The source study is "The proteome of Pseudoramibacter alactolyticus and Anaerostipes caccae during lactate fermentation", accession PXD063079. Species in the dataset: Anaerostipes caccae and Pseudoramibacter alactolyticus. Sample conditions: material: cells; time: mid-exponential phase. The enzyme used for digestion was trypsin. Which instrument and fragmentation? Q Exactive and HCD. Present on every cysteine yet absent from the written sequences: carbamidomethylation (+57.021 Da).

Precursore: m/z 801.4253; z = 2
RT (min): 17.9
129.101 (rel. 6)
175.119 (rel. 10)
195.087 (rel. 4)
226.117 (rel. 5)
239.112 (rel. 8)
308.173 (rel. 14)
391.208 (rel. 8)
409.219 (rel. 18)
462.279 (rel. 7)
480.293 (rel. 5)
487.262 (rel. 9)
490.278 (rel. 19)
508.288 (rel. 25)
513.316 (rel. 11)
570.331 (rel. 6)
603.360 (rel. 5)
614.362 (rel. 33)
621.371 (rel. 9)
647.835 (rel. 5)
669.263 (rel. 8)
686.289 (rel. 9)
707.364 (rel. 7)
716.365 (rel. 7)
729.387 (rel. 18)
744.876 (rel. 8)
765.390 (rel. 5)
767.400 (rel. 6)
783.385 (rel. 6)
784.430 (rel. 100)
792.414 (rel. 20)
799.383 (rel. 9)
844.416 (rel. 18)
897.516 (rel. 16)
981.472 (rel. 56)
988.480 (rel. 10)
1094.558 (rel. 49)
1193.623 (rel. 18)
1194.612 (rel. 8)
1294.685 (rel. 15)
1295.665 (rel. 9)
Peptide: IGHTVIHDDTPQIR
Posterior probability: 99%
Calculated mass: 1600.8322 Da
Mass error: +2.4 ppm
Explained intensity: 66%
Backbone bonds with an ion: 11 of 13
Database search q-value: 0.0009
From protein: Large ribosomal subunit protein uL30 (rpmD, E6MHK8)
Precursor neutral mass: 1600.836 Da
Ions assigned:
129.101 (rel. 6) ?
175.119 (rel. 10) y1
195.087 (rel. 4) internal-GH
226.117 (rel. 5) internal-PQ
239.112 (rel. 8) internal-HT
308.173 (rel. 14) b3
391.208 (rel. 8) b4-H2O
409.219 (rel. 18) b4
462.279 (rel. 7) ?
480.293 (rel. 5) a5
487.262 (rel. 9) ?
490.278 (rel. 19) b5-H2O
508.288 (rel. 25) b5
513.316 (rel. 11) y4
570.331 (rel. 6) ?
603.360 (rel. 5) b6-H2O
614.362 (rel. 33) y5
621.371 (rel. 9) b6
647.835 (rel. 5) y11++
669.263 (rel. 8) ?
686.289 (rel. 9) ?
707.364 (rel. 7) y12-H2O++
716.365 (rel. 7) y12++
729.387 (rel. 18) y6
744.876 (rel. 8) y13++
765.390 (rel. 5) ?
767.400 (rel. 6) ?
783.385 (rel. 6) ?
784.430 (rel. 100) ?
792.414 (rel. 20) parent-H2O++
799.383 (rel. 9) ?
844.416 (rel. 18) y7
897.516 (rel. 16) ?
981.472 (rel. 56) y8
988.480 (rel. 10) b9
1094.558 (rel. 49) y9
1193.623 (rel. 18) y10
1194.612 (rel. 8) ?
1294.685 (rel. 15) y11
1295.665 (rel. 9) ?